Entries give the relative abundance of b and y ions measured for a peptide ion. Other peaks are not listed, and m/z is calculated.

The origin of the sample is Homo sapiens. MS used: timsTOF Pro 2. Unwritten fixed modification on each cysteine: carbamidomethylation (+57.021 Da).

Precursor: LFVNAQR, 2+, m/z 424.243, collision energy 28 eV
261.160  288 [b2],
303.178  304 [y2],
374.215  189 [y3],
488.258  275 [y4],
545.308  73 [b5],
587.326  999 [y5],
673.367  275 [b6],
734.394  516 [y6]

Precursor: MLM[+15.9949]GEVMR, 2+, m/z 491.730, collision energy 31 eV
405.228  555 [y3],
534.270  588 [y4],
591.292  999 [y5],
738.327  755 [y6],
851.411  888 [y7]

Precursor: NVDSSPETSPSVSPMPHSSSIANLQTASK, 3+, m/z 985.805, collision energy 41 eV
329.146  560 [b3],
503.210  425 [b5],
600.262  500 [b6],
830.353  661 [b8],
878.438  466 [y17++],
917.385  149 [b9],
1020.015  520 [y20++],
1063.531  385 [y21++],
1227.102  999 [y24++],
1314.135  803 [y26++],
1371.648  358 [y27++]

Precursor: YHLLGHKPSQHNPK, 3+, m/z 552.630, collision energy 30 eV
244.166  673 [y2],
301.130  692 [b2],
358.208  742 [y3],
414.214  999 [b3],
468.257  504 [y8++],
495.267  356 [y4],
527.298  594 [b4],
621.839  831 [y11++],
678.381  860 [y12++],
706.863  366 [b12++],
721.378  129 [b6],
746.910  356 [y13++],
807.411  722 [y7]

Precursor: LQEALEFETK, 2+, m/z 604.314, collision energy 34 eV
242.150  605 [b2],
248.160  858 [y2],
371.193  474 [b3],
442.230  999 [b4],
524.271  838 [y4],
555.314  555 [b5],
653.314  262 [y5],
684.356  696 [b6],
766.398  616 [y6],
837.435  838 [y7],
966.478  676 [y8],
1094.536  91 [y9]

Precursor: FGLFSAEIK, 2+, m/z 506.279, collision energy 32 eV
205.097  149 [b2],
260.197  280 [y2],
318.181  357 [b3],
460.277  167 [y4],
547.309  497 [y5],
694.377  999 [y6],
807.461  493 [y7],
864.483  619 [y8],
865.445  357 [b8]